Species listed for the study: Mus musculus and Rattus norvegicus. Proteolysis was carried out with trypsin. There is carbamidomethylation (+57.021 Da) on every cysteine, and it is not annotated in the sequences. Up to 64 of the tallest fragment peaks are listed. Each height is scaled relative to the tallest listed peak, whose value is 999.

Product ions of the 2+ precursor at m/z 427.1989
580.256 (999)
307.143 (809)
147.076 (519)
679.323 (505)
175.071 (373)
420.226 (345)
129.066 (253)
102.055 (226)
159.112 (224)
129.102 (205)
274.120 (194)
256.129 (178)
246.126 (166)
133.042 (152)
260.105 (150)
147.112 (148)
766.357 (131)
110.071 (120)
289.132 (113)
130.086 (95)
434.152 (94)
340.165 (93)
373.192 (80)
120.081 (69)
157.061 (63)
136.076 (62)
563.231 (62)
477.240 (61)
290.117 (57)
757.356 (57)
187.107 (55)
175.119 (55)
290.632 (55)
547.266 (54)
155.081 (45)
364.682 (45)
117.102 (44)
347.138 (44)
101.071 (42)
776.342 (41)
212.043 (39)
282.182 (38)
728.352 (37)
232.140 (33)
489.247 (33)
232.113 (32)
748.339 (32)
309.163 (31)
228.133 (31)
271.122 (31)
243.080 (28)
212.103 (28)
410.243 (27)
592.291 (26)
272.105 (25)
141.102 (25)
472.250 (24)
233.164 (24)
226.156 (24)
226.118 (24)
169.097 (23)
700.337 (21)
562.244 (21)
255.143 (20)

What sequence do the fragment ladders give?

Precursor (2+) at m/z 427.1989: neutral mass 852.383 Da.

Take water plus a proton (19.018) as the start and read the y series from the C-terminus:
y1 147.112: +128.094 = K
y2 307.143: +160.031 = C(+57.02)
y3 420.226: +113.083 = L/I
y4 580.256: +160.030 = C(+57.02)
y5 679.323: +99.067 = V
y6 766.357: +87.034 = S
Beyond the last y ion, up to the whole peptide (MH+): 87.03 = S

The peptide assignment is SSVCICK, for which the calculated mass is 852.383 Da. The masses do not tell L from I, so that choice is not read from the ladders.

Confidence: 99%
Fragment assignments: 129.102 -> y1-H2O | 130.086 -> y1-NH3 | 133.042 -> Imm-C(cam) | 147.076 -> a2 | 147.112 -> y1 | 157.061 -> b2-H2O | 159.112 -> internal SV-CO | 169.097 -> internal SV-H2O | 175.071 -> b2 | 187.107 -> internal SV | 232.113 -> internal VC-CO | 246.126 -> internal CI-CO | 256.129 -> b3-H2O | 260.105 -> internal VC | 274.120 -> internal CI | 289.132 -> y2-H2O | 290.117 -> y2-NH3 | 290.632 -> y4 2+ | 307.143 -> y2 | 340.165 -> y5 2+ | 347.138 -> internal SVC | 373.192 -> internal VCI | 420.226 -> y3 | 434.152 -> internal CIC | 562.244 -> y4-H2O | 563.231 -> y4-NH3 | 580.256 -> y4 | 679.323 -> y5 | 748.339 -> y6-H2O | 766.357 -> y6